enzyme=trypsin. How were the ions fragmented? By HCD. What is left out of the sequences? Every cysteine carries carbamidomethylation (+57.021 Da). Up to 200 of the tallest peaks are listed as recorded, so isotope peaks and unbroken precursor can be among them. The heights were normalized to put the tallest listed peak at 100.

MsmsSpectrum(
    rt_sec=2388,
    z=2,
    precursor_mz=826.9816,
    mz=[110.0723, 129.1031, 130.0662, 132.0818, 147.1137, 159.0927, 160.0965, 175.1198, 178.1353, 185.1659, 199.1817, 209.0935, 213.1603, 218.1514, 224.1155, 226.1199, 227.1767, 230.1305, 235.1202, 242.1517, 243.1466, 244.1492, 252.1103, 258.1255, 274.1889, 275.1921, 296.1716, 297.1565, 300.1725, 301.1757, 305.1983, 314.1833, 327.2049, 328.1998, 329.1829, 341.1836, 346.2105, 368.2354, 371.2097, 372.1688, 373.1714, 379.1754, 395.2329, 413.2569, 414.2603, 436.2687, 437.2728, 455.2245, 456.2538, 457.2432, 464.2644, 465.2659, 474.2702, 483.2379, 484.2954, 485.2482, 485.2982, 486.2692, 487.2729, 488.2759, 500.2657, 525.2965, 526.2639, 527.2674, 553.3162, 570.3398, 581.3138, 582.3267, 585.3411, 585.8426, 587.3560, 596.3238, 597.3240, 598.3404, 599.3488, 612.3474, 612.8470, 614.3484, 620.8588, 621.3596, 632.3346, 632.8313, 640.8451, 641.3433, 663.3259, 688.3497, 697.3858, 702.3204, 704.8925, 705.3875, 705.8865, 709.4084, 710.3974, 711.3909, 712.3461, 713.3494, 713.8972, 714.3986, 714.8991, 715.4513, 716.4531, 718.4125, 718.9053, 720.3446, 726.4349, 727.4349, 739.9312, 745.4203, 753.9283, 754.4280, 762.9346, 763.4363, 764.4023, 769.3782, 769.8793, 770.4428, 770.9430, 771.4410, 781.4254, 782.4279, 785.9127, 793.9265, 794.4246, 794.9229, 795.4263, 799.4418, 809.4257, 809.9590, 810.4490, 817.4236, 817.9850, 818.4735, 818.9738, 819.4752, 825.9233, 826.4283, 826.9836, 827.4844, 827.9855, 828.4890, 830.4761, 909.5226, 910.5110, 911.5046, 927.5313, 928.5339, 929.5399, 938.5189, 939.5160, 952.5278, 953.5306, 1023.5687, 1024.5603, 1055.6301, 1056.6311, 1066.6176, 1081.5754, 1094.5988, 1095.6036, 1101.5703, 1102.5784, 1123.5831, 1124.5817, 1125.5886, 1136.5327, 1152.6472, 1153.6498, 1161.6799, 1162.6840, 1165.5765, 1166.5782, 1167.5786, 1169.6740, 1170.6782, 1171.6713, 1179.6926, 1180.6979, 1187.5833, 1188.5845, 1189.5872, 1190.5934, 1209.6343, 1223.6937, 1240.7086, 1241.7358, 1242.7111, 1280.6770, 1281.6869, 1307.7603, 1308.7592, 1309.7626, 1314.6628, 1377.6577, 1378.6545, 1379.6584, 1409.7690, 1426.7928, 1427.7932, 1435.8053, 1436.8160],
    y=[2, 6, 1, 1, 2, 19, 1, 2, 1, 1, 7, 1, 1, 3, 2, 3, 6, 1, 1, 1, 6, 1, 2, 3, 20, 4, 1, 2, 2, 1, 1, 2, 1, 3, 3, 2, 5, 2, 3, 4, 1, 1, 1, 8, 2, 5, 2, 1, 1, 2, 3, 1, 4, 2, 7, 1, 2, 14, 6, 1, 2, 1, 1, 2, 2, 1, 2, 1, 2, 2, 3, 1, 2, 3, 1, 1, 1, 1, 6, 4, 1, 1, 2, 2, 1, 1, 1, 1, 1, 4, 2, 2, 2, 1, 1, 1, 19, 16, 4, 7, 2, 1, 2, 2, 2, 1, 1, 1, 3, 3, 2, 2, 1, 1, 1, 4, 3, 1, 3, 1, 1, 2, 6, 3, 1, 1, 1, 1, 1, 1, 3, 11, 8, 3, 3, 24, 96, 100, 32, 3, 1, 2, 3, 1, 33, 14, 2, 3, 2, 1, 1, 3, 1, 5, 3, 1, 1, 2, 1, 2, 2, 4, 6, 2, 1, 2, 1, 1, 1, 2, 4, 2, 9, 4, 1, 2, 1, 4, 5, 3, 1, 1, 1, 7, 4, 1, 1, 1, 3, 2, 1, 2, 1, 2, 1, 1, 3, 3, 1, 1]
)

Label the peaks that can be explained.
147.11 y1, 218.15 y2, 346.21 y3, 474.27 y4, 587.36 y5, 715.45 y6, 830.48 y7, 927.53 y8, 464.26 y8(2+), 1055.63 y9, 1169.67 y10, 585.34 y10(2+), 1240.71 y11, 620.86 y11(2+), 1426.79 y12, 713.90 y12(2+), 770.44 y13(2+), 227.18 b2, 413.26 b3, 484.30 b4, 598.34 b5, 726.43 b6, 938.52 b8, 1066.62 b9, 1179.69 b10, 1307.76 b11, 1435.81 b12, 718.41 b12(2+), 753.93 b13(2+), 129.10 y1-H2O, 328.20 y3-H2O, 329.18 y3-NH3, 457.24 y4-NH3, 909.52 y8-H2O, 910.51 y8-NH3, 1152.65 y10-NH3, 1223.69 y11-NH3, 612.35 y11-NH3(2+), 1409.77 y12-NH3, 704.89 y12-H2O(2+), 705.39 y12-NH3(2+), 581.31 b5-NH3, 709.41 b6-NH3, 525.30 b9-NH3(2+), 1161.68 b10-H2O, 745.42 b13-NH3(2+), 199.18 a2, 570.34 a5, 817.99 prec-H2O(2+), 818.47 prec-NH3(2+), 826.98 prec(2+), 230.13 int WA-CO, 242.15 int LQ, 243.15 int NK, 258.13 int WA, 300.17 int LW, 314.18 int ANK, 341.18 int KPD, 371.21 int LWA, 372.17 int WAN, 455.22 int NKPD, 500.27 int WANK, 582.33 int PDKLQ, 159.09 immonium W, 160.10 immonium W M+1, 244.15 int NK M+1, 301.18 int LW M+1, 373.17 int WAN M+1, 414.26 b3 M+1, 485.30 b4 M+1, 585.84 y10(2+) M+1, 599.35 b5 M+1, 612.85 y11-NH3(2+) M+1, 621.36 y11(2+) M+1, 705.89 y12-NH3(2+) M+1, 714.40 y12(2+) M+1, 714.90 y12(2+) M+2, 716.45 y6 M+1, 727.43 b6 M+1, 754.43 b13(2+) M+1, 770.94 y13(2+) M+1, 771.44 y13(2+) M+2, 818.97 prec-NH3(2+) M+1, 819.48 prec-NH3(2+) M+2, 827.48 prec(2+) M+1, 827.99 prec(2+) M+2, 828.49 prec(2+) M+3, 928.53 y8 M+1, 929.54 y8 M+2, 939.52 b8 M+1, 1056.63 y9 M+1, 1153.65 y10-NH3 M+1, 1162.68 b10-H2O M+1, 1170.68 y10 M+1, 1171.67 y10 M+2, 1180.70 b10 M+1, 1308.76 b11 M+1, 1309.76 b11 M+2, 1427.79 y12 M+1, 1436.82 b12 M+1

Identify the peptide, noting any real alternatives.
  LLWANKPDKLQQAK | almost certain, 99%

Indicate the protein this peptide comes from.
Sorting nexin-1 (SNX1, Q13596), residues 437 to 450.

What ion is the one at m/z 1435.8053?
m/z 1435.8053 corresponds to b12, i.e. the first 12 residues (LLWANKPDKLQQ), charge 1+.

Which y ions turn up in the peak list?
y1, y2, y3, y4, y5, y6, y7, y8, y9, y10, y11, y12 and y13.